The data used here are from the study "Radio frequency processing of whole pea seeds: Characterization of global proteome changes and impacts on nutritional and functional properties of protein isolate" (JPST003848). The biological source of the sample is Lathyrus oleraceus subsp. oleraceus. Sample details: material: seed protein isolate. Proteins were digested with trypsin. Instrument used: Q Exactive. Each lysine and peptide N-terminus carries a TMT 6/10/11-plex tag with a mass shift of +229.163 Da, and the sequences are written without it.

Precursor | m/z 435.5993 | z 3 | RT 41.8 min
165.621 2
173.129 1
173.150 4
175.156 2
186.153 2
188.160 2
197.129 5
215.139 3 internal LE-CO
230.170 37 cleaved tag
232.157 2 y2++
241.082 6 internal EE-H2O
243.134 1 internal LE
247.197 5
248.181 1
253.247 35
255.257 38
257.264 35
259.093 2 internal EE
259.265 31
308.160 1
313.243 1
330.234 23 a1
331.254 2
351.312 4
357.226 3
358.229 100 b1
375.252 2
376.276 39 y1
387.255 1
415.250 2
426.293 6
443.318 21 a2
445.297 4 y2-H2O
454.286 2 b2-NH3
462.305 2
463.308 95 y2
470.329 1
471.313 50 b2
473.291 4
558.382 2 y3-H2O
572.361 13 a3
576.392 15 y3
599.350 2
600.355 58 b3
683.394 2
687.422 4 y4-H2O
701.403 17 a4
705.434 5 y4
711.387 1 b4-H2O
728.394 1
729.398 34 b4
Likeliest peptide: QLEELSK
How sure: 50%
Next best: QIEELSK - 50%
Mass alone cannot separate the I and L versions.
Precursor neutral mass: 1303.776 Da